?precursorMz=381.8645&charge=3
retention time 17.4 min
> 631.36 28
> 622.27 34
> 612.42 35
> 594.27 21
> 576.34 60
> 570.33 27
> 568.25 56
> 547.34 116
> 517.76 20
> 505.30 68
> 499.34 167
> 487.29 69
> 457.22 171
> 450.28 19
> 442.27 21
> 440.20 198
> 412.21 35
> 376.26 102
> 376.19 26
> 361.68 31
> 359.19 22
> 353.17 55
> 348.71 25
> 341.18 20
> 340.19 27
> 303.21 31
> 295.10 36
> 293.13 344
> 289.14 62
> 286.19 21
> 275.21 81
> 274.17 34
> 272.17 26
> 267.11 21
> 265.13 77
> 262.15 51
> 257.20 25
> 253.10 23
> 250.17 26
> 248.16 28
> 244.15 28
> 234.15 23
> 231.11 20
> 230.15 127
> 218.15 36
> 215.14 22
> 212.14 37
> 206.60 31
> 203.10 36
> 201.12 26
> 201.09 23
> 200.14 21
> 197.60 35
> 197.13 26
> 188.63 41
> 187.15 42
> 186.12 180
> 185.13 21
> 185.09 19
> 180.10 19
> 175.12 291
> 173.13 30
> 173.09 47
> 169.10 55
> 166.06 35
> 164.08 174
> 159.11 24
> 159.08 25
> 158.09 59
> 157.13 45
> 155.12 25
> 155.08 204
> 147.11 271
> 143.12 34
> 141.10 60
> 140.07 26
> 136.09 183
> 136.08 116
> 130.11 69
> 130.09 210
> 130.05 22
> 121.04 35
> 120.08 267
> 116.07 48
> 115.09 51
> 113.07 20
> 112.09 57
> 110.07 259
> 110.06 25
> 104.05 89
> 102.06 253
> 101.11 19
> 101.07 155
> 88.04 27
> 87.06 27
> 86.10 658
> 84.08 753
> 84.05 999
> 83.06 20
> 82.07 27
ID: [Delta:H(2)C(2)]-HEFQAETKK
Certainty: probable
Other candidates: none
Monoisotopic mass: 1142.5720 Da; Precursor error: -0.3 ppm; Share of listed intensity explained: 54%; Bonds covered: 8 of 8; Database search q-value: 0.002; Taxon: Homo sapiens
Fragment ions: 84.05 -> imm. E-18, 84.08 -> imm. K-17, 101.07 -> imm. Q, 101.11 -> imm. K, 102.06 -> imm. E, 110.07 -> imm. H, 120.08 -> imm. F, 130.09 -> y1-17, 136.09 -> a1, 147.11 -> y1, 164.08 -> b1, 188.63 -> y3(2+), 244.15 -> y4-18(2+), 257.20 -> y2-18, 265.13 -> a2, 275.21 -> y2, 293.13 -> b2, 341.18 -> internal ETK-18, 359.19 -> internal ETK, 376.19 -> prec-17(3+), 376.26 -> y3, 440.20 -> b3, 487.29 -> y4-18, 505.30 -> y4, 568.25 -> b4, 576.34 -> y5, 622.27 -> b5-17

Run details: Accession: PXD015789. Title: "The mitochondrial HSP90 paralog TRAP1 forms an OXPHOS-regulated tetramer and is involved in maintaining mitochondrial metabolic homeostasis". In terms of species, the sample is from Homo sapiens. The sample: strain: HEK293T; material: mitochondrial lysate pull-down; treatment: bait: TRAP1 wild type. Proteolytic enzyme: trypsin. Acquisition: HCD on Q Exactive.